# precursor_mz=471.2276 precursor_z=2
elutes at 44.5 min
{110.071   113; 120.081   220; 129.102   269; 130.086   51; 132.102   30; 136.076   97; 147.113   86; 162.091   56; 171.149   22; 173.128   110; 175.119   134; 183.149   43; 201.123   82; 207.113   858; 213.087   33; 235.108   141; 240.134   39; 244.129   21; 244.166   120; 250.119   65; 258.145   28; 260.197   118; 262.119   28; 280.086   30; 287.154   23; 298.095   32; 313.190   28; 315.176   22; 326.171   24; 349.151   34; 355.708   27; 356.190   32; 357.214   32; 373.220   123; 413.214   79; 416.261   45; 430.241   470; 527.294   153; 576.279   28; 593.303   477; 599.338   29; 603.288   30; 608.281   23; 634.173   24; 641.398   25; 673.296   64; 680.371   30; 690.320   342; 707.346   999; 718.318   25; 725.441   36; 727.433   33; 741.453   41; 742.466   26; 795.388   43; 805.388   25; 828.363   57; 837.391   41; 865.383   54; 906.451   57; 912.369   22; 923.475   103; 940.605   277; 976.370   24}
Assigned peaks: 120.081 [imm(F)]; 136.076 [imm(Y)]; 175.119 [y1]; 207.113 [a2]; 235.108 [b2]; 262.119 [FN internal]; 349.151 [b3]; 356.190 [y3-NH3]; 373.220 [y3]; 413.214 [y4-NH3]; 430.241 [y4]; 576.279 [y5-NH3]; 593.303 [y5]; 690.320 [y6-NH3]; 707.346 [y6]; 837.391 [y7-NH3]
Ranking: {"SFNYGPTR": "99%"}
PTMs: none; Elemental formula: C42H60N12O13; Calculated monoisotopic mass: 940.4403 Da; Precursor mass error: +0.4 ppm; Share of listed intensity explained: 60%; Backbone bonds with an ion: 5 of 7; Precursor neutral mass: 940.441 Da

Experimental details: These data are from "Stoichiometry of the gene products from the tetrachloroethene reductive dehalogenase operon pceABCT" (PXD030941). Digestion: trypsin. The experiment used Orbitrap Exploris 480 as its mass spectrometer.